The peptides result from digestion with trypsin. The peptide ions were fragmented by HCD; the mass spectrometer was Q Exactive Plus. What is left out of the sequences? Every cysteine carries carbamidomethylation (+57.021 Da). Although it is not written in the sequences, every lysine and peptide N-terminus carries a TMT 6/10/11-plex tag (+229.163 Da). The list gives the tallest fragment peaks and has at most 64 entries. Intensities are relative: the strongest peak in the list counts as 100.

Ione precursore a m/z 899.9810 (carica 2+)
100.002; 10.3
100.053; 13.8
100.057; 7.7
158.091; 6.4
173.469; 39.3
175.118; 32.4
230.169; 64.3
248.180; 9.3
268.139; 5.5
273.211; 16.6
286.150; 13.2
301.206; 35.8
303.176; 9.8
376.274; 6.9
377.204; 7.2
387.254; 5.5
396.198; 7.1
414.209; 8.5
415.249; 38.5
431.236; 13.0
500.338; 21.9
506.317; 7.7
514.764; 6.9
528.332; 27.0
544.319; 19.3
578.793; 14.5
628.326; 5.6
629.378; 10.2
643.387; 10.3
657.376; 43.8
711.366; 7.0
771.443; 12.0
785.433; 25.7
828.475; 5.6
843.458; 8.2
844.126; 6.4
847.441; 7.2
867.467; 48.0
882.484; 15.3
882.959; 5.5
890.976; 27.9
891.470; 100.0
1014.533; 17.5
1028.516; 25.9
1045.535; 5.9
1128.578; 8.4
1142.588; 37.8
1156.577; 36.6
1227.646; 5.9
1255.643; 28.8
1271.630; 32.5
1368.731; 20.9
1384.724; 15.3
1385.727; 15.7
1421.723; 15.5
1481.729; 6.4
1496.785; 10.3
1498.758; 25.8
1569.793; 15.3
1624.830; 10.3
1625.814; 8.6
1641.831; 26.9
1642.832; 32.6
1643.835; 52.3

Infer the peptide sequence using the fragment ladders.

With m/z 899.9810 and charge 2+, the precursor has a neutral mass of 1797.947 Da.

y ladder from the C-terminus, baseline water + proton = 19.018:
y1 175.118: +156.100 = R
y2 303.176: +128.058 = Q
y3 431.236: +128.060 = Q
y4 544.319: +113.083 = L/I
y5 643.387: +99.068 = V
y6 771.443: +128.056 = Q
y8 1014.533: +243.090 = a gap that may be D + Q, or E + N, or G + W (this step gives no order)
y9 1142.588: +128.055 = Q
y10 1271.630: +129.042 = E
y11 1384.724: +113.094 = L/I
y12 1498.758: +114.034 = N
Spacing between the final y ion and MH+: 300.20 = A with the terminal +229.16

With a proton (1.007) as the starting point, the b ladder from the N-terminus reads:
b1 301.206: +300.199 = A with the terminal +229.16
b2 415.249: +114.043 = N
b3 528.332: +113.083 = L/I
b4 657.376: +129.044 = E
b5 785.433: +128.057 = Q
b7 1028.516: +243.083 = a gap that may be D + Q, or E + N, or G + W (this step gives no order)
b8 1156.577: +128.061 = Q
b9 1255.643: +99.066 = V
b10 1368.731: +113.088 = L/I
b11 1496.785: +128.054 = Q
b12 1624.830: +128.045 = Q
Going from the last b ion to the whole peptide (MH+ minus water): 156.11 = R

Partial sequence: ANLEQ[243.083 Da]QVLQQR. L is written for L/I.

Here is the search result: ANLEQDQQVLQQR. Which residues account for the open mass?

- DQ: calculated 243.086, observed 243.083
The whole peptide comes to 1797.954 Da, against 1797.947 measured.

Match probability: 99%
Labelled peaks: 158.091: y1-NH3, 175.118: y1, 230.169: whole tag, 273.211: a1, 286.150: y2-NH3, 301.206: b1, 303.176: y2, 387.254: a2, 414.209: y3-NH3, 415.249: b2, 431.236: y3, 500.338: a3, 528.332: b3, 544.319: y4, 629.378: a4, 643.387: y5, 657.376: b4, 771.443: y6, 785.433: b5, 882.484: y7-NH3, 890.976: precursor-H2O^2, 891.470: precursor-NH3^2, 1014.533: y8, 1028.516: b7, 1128.578: a8, 1142.588: y9, 1156.577: b8, 1227.646: a9, 1255.643: b9, 1271.630: y10, 1368.731: b10, 1384.724: y11, 1385.727: y11 iso1, 1481.729: y12-NH3, 1496.785: b11, 1498.758: y12, 1624.830: b12